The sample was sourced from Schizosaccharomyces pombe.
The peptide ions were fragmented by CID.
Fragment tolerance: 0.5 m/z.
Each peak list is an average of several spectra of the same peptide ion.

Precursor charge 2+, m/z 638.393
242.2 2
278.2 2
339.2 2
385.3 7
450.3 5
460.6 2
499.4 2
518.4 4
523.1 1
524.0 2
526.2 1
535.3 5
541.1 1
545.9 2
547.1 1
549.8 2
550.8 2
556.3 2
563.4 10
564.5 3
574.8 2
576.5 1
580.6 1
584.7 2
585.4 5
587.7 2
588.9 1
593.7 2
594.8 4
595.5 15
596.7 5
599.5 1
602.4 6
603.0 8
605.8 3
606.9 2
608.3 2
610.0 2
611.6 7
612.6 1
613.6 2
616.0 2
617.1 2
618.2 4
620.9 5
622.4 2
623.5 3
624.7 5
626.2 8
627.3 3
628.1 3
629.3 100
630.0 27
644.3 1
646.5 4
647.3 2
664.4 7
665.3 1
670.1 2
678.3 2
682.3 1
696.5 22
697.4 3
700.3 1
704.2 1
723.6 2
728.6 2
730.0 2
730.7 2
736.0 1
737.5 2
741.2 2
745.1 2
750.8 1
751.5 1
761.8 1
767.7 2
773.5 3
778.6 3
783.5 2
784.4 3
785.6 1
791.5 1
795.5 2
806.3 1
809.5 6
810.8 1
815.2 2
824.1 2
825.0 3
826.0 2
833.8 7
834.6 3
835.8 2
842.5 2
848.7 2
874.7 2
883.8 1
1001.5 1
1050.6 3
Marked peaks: y3 +PIR (385.3); y5 +PL (595.5); y6 +T (696.5); y7 +I (809.5); y9 +LQ (1050.6); b7 (778.6); b4-NH3 (450.3); b5-NH3 (563.4); b6-NH3 (664.4); prec-H2O++ (629.3); b5-NH3 isotope (564.5); b6-NH3 isotope (665.3); y6 isotope (697.4)
Peptide call: QPLQITPLPIR
Estimated confidence: 0.99
Molecular formula: C59H102N16O15
Cleavages seen: 6 of 10